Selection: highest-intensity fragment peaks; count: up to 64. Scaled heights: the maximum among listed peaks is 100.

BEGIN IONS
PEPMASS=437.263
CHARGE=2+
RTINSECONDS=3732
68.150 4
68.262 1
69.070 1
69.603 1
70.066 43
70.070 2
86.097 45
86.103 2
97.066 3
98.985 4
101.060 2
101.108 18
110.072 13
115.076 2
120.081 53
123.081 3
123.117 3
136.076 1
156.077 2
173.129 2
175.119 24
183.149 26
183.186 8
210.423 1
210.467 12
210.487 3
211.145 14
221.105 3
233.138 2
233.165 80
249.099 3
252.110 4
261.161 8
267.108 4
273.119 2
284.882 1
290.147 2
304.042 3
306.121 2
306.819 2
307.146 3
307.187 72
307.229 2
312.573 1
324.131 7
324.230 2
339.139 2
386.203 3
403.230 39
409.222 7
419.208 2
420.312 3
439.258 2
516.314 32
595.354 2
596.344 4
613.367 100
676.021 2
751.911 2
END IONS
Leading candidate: FIPLLDR (prob. 99%)
Modifications: none
Chemical formula: C42H68N10O10
Monoisotopic mass: 872.5120 Da
Explained intensity: 80%
Backbone bonds with an ion: 5 of 6
From protein: 20 kDa chaperonin, chloroplastic (TGME49_263530, A0A125YNE4)
Protein positions: 31-37
Taxon: Toxoplasma gondii
Stretches of unproven order: F1-I2
Ions assigned: 70.066 (Imm-P) | 86.097 (Imm-L/I) | 120.081 (Imm-F) | 175.119 (y1) | 183.149 (int(IP-CO)) | 211.145 (int(IP)) | 233.165 (a2) | 261.161 (b2) | 273.119 (y2-NH3) | 290.147 (y2) | 307.187 (y5^2) | 324.230 (int(IPL)) | 386.203 (y3-NH3) | 403.230 (y3) | 439.258 (int(PLLD)) | 516.314 (y4) | 595.354 (y5-H2O) | 596.344 (y5-NH3) | 613.367 (y5)

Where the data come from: The sample is from Toxoplasma gondii. Digestion: trypsin. The experiment used Q Exactive HF as its mass spectrometer.